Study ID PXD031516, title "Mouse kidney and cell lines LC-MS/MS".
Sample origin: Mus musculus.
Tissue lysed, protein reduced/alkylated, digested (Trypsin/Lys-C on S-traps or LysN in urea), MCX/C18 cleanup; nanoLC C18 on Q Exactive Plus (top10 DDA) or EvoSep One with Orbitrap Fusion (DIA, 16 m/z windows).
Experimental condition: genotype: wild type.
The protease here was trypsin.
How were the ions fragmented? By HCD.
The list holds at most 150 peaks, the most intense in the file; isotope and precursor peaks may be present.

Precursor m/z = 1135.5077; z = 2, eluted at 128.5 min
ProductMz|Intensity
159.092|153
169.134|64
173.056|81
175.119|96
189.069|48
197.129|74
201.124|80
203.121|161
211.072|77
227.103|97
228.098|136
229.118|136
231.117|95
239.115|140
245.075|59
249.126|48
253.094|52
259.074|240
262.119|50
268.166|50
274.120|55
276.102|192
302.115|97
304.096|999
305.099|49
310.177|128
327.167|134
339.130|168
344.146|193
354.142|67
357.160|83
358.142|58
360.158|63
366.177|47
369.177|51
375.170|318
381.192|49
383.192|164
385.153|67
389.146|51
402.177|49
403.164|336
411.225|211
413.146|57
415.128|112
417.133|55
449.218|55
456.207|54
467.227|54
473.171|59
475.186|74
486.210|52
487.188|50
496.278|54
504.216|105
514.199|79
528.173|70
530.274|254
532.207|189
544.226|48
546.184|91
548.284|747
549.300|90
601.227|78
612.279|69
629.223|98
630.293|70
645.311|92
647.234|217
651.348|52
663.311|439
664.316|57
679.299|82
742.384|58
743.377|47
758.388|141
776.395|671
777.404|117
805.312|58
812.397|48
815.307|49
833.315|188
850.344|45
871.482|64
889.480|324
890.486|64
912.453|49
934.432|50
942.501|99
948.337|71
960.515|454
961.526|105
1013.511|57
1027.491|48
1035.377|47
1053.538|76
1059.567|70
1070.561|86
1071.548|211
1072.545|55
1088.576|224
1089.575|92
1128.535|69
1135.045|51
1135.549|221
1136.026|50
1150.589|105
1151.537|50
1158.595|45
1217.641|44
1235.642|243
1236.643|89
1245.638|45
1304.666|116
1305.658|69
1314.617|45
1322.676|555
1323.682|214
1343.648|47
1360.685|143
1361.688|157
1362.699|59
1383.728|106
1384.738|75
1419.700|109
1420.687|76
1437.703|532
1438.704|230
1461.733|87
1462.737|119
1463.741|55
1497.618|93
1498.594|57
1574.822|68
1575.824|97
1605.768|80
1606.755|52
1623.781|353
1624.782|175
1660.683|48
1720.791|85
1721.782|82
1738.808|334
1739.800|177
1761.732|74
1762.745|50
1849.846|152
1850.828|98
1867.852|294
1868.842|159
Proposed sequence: N(deam)GMVEDWDSFQAILDHTYK (prob. 98%)
Modified residues: deamidation on N1
Elemental formula: C101H144N24O34S
Calculated mass: 2268.9997 Da
Source protein: Actin-like protein 6A (Actl6a, Q9Z2N8)
Position in protein: 90-108
Organism: Mus musculus
Observed mass: 2269.001 Da
Stretches of unproven order: N1-G2, Y18-K19
Peak labels:
| m/z | ion |
|---|---|
| 159.09 | imm. W |
| 173.06 | b2 |
| 189.07 | int(GM) |
| 201.12 | int(VE-CO) |
| 203.12 | int(MV-CO) |
| 229.12 | int(VE) |
| 231.12 | int(MV) |
| 239.12 | int(HT) |
| 245.08 | int(ED) |
| 253.09 | int(DH) |
| 274.12 | int(DW-CO) |
| 276.10 | a3 |
| 302.12 | int(DW) |
| 304.10 | b3 |
| 305.10 | b3 isotope |
| 310.18 | y2 |
| 344.15 | int(VED) |
| 354.14 | int(DHT) |
| 360.16 | int(MVE) |
| 366.18 | int(LDH) |
| 375.17 | a4 |
| 385.15 | b4-H2O |
| 389.15 | int(WDS) |
| 402.18 | int(HTY) |
| 403.16 | b4 |
| 411.23 | y3 |
| 467.23 | int(LDHT) |
| 475.19 | int(MVED) |
| 504.22 | a5 |
| 514.20 | b5-H2O |
| 530.27 | y4-H2O |
| 532.21 | b5 |
| 546.18 | int(EDWD) |
| 548.28 | y4 |
| 629.22 | b6-H2O |
| 647.23 | b6 |
| 663.31 | y5 |
| 664.32 | y5 isotope |
| 758.39 | y6-H2O |
| 776.40 | y6 |
| 777.40 | y6 isotope |
| 812.40 | y13^2+ |
| 815.31 | b7-H2O |
| 833.32 | b7 |
| 889.48 | y7 |
| 890.49 | y7 isotope |
| 934.43 | y15^2+ |
| 942.50 | y8-H2O |
| 948.34 | b8 |
| 960.52 | y8 |
| 961.53 | y8 isotope |
| 1035.38 | b9 |
| 1070.56 | y9-H2O |
| 1071.55 | y9-NH3 |
| 1072.55 | y9-NH3 isotope |
| 1088.58 | y9 |
| 1089.58 | y9 isotope |
| 1217.64 | y10-H2O |
| 1235.64 | y10 |
| 1236.64 | y10 isotope |
| 1304.67 | y11-H2O |
| 1322.68 | y11 |
| 1323.68 | y11 isotope |
| 1419.70 | y12-H2O |
| 1437.70 | y12 |
| 1438.70 | y12 isotope |
| 1605.77 | y13-H2O |
| 1623.78 | y13 |
| 1624.78 | y13 isotope |
| 1720.79 | y14-H2O |
| 1721.78 | y14-H2O isotope |
| 1738.81 | y14 |
| 1739.80 | y14 isotope |
| 1849.85 | y15-H2O |
| 1867.85 | y15 |
| 1868.84 | y15 isotope |